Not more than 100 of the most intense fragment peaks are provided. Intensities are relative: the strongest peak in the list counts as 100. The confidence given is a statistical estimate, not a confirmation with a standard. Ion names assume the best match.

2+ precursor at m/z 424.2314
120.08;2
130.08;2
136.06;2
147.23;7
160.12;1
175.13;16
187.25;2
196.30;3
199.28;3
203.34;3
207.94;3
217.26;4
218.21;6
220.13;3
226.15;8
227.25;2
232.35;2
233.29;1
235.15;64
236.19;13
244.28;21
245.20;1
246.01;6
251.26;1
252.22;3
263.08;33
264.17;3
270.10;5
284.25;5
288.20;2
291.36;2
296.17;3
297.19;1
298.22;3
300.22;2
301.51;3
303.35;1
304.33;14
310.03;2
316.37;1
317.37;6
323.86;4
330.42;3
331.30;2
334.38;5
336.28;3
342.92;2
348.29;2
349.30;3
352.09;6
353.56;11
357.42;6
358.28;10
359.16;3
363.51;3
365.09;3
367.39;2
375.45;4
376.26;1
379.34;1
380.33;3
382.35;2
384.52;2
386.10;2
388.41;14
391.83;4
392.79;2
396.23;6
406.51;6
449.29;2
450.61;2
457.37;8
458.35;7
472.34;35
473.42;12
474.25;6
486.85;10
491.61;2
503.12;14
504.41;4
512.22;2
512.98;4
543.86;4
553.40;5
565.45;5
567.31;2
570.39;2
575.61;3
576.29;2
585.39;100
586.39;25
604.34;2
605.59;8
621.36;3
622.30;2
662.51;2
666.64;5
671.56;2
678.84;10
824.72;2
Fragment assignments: imm(F) (120.08), y(1) (147.23), a(2) (235.15), y(2) (244.28), b(2) (263.08), y(3) (357.42), b(3)-H2O (358.28), b(3)-H2O M+1 (359.16), y(4) (472.34), y(4) M+1 (473.42), y(5) (585.39), b(5) (604.34)
Leading candidate: DFIDIPK (confidence 0.99)
PTMs: none
Precursor error: -0.6 ppm
Explained intensity: 44%
Bonds covered: 5 of 6
Observed mass: 846.448 Da

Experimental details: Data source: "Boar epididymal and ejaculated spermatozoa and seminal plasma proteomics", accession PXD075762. The sample under study is from Sus scrofa domesticus. Sample conditions: strain: Pietrain; material: epididymal spermatozoa; health: mature fertile; fraction: gel band 16; extract: SDS extraction, SDS-PAGE in-gel tryptic digest. Digestion of the proteins employed trypsin. The measurements used LTQ Orbitrap Velos as the mass spectrometer and CID for fragmentation. Low-resolution MS/MS; allow 0.5 m/z on fragment masses.